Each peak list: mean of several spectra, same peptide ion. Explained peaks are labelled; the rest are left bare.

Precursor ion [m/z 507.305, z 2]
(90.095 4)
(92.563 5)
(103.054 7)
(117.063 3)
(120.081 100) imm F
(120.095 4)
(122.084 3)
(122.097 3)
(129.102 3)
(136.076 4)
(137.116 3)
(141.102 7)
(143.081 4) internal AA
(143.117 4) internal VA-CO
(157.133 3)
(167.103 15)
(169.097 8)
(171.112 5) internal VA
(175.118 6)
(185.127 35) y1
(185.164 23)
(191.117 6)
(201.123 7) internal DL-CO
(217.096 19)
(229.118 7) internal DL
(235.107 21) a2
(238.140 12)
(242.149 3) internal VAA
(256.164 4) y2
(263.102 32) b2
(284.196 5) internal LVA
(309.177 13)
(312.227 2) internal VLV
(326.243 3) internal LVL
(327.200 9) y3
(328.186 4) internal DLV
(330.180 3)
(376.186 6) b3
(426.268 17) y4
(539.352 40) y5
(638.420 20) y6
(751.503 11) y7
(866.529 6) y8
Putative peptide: FDLVLVAAR[Label:13C(6)15N(4)], confident, 99%
Modified residues: a heavy SILAC label on R9 | Monoisotopic mass: 1012.5945 Da | Intensity explained: 69% | Taxon: Escherichia coli

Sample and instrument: Origin (species): Escherichia coli. Fragmentation by HCD.